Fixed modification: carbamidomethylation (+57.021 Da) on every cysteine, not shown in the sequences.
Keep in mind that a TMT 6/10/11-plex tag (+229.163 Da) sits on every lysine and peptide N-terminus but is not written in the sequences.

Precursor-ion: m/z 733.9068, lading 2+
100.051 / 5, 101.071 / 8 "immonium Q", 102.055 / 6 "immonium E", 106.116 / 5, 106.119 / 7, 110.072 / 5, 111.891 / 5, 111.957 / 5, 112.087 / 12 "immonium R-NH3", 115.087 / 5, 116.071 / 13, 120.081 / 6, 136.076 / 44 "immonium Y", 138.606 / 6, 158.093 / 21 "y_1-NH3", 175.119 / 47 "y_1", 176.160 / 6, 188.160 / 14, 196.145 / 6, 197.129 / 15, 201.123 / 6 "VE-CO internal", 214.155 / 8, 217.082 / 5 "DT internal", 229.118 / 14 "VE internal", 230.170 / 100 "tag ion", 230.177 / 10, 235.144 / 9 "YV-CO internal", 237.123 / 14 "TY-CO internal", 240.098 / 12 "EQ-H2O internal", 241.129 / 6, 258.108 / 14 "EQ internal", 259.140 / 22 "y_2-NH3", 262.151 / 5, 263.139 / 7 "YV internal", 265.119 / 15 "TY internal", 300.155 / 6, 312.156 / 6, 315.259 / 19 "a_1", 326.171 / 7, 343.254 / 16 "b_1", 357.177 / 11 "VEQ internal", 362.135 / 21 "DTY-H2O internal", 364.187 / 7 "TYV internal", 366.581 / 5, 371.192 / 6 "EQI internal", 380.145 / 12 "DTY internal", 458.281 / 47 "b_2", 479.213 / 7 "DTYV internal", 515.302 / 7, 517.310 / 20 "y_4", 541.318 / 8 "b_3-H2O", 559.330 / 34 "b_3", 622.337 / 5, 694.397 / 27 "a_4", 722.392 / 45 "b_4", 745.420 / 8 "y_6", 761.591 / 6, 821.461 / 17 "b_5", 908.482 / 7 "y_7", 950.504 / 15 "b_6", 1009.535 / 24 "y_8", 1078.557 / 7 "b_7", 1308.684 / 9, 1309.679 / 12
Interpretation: LDTYVEQITR
Match confidence: confident
PTMs: only the fixed ones
Molecular formula: C62[13C]4H108N15[15N]O21
Precursor error: +0.7 ppm
Protein: V-type proton ATPase subunit C (Vha44, Q9V7N5)
Location: 62-71
Order taken from the database: I8-T9

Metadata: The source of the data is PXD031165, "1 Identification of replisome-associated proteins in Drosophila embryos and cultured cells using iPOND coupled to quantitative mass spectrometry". Sample origin: Drosophila melanogaster. iPOND (isolation of proteins on nascent DNA) coupled to TMT quantitative proteomics was used to identify replication fork-associated proteins in post-MZT Drosophila embryos and cultured S2 cells. EdU pulse-labelled samples were compared with thymidine chase controls across biological replicates multiplexed in one TMT experiment per system. Recorded for this sample: material: whole embryos; time: 3-5 h after egg laying (post-MZT); extract: iPOND streptavidin pull-down of EdU-labelled nascent chromatin; multiplexed conditions: EdU pulse and thymidine chase replicates. Proteins were proteolysed with trypsin. The fragments were produced by HCD.